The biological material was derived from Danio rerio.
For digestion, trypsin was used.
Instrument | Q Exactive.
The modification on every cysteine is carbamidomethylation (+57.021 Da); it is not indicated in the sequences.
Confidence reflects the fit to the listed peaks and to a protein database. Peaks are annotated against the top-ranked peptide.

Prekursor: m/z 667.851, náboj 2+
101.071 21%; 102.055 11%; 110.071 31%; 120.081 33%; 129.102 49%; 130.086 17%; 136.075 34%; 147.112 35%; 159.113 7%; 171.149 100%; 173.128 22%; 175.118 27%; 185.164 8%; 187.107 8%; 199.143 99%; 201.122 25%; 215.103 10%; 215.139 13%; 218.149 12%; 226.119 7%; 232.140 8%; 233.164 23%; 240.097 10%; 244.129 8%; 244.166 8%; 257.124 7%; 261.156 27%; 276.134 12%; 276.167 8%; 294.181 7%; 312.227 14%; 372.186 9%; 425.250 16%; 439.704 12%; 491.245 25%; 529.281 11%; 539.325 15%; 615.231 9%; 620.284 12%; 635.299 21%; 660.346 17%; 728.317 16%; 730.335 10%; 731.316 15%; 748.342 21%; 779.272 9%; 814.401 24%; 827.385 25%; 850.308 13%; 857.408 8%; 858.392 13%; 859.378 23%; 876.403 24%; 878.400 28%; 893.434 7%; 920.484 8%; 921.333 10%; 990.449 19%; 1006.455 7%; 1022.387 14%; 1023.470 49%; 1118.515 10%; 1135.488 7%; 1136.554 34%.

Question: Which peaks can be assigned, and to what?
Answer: 101.071 [immonium Q]; 102.055 [immonium E]; 120.081 [immonium F]; 129.102 [y1-H2O]; 130.086 [y1-NH3]; 147.112 [y1]; 171.149 [a2]; 199.143 [b2]; 244.129 [y2-NH3]; 257.124 [int(QQ)]; 261.156 [y2]; 276.134 [int(FQ)]; 312.227 [b3]; 372.186 [y3-H2O]; 491.245 [y4]; 620.284 [y5]; 730.335 [y6-H2O]; 731.316 [y6-NH3]; 748.342 [y6]; 858.392 [y7-H2O]; 859.378 [y7-NH3]; 876.403 [y7]; 1023.470 [y8]; 1136.554 [y9]

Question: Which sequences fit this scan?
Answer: VVIFQQETENK 99%